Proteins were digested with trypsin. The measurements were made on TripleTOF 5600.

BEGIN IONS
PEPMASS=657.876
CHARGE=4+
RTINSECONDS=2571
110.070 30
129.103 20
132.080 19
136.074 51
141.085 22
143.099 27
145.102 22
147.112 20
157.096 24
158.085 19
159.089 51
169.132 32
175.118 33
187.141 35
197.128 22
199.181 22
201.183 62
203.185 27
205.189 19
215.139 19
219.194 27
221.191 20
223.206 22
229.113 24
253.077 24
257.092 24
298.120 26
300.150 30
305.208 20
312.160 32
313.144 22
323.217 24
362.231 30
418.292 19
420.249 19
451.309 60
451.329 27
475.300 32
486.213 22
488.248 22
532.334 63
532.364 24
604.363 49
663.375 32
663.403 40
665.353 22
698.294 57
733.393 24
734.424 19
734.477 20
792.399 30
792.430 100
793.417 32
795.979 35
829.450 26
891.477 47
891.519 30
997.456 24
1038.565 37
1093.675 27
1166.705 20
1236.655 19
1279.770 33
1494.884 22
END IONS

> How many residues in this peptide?
17 amino acid residues.

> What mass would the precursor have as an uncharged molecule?
M = (m/z − 1.00728) × 4 = 2627.475 Da.

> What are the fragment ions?
immonium Y at 136.074, immonium W at 159.089, whole tag at 305.208, b1 at 362.231, y1 at 451.309, b3 at 532.334, b4 at 663.375, b5 at 792.430, y10²⁺ at 795.979, b6 at 891.477, b7 at 1038.565, y6 at 1166.705, y7 at 1279.770

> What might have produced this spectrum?
#1 (itraq8)-GLGMEVFPVDLIYRPWK(itraq8)	0.99

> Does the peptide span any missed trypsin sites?
No missed cleavages.

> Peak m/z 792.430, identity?
What appears at m/z 792.430 is b5, namely the first 5 residues (GLGME), charge 1+.

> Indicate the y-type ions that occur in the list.
y1, y6, y7 and y10.

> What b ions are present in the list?
b1, b3, b4, b5, b6 and b7.